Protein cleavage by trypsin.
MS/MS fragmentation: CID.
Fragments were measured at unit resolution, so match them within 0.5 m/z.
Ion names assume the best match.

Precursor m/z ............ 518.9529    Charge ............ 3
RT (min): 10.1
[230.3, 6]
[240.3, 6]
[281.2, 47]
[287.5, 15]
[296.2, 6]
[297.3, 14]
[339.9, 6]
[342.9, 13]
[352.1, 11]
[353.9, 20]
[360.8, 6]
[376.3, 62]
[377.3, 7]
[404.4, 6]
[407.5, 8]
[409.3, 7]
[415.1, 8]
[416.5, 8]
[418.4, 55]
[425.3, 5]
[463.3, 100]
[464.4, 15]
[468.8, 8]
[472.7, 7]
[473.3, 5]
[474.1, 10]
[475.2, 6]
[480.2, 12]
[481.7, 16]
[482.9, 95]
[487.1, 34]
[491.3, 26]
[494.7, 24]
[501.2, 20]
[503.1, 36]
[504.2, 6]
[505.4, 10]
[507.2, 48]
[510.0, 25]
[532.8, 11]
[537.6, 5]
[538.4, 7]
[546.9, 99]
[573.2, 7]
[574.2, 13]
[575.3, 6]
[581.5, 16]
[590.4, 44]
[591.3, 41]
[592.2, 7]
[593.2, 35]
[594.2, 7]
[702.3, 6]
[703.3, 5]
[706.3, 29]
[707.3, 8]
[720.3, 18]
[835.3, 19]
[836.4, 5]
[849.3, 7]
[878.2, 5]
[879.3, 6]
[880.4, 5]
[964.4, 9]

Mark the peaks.
  376.3 y1 +K(tmt)
  463.3 y2 +S
  591.3 y3 +Q
  296.2 y3(2+)
  720.3 y4 +E
  849.3 y5 +E
  425.3 y5(2+)
  481.7 y6(2+) +L
  480.2 b4
  593.2 b5 +L
  297.3 b5(2+)
  706.3 b6 +L
  353.9 b6(2+)
  835.3 b7 +E
  418.4 b7(2+)
  964.4 b8 +E
  482.9 b8(2+)
  546.9 b9(2+) +Q
  590.4 b10(2+) +S
  573.2 y3-H2O
  702.3 y4-H2O
  472.7 y6-H2O(2+)
  574.2 y3-NH3 or y8(2+)
  377.3 y1 isotope
  464.4 y2 isotope
  592.2 y3 isotope
  594.2 b5 isotope
  707.3 b6 isotope
  836.4 b7 isotope

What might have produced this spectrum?
RDHALLEEQSK(tmt) [very strong, 99%]

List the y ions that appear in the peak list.
y1, y2, y3, y4, y5 and y6.

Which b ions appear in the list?
b4, b5, b6, b7, b8, b9 and b10.

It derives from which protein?
Alpha-actinin-4 (ACTN4, O43707), residues 633 to 643.

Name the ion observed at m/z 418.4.
Ion b7(2+) is the peak at m/z 418.4: the first 7 residues (RDHALLE), charge 2+.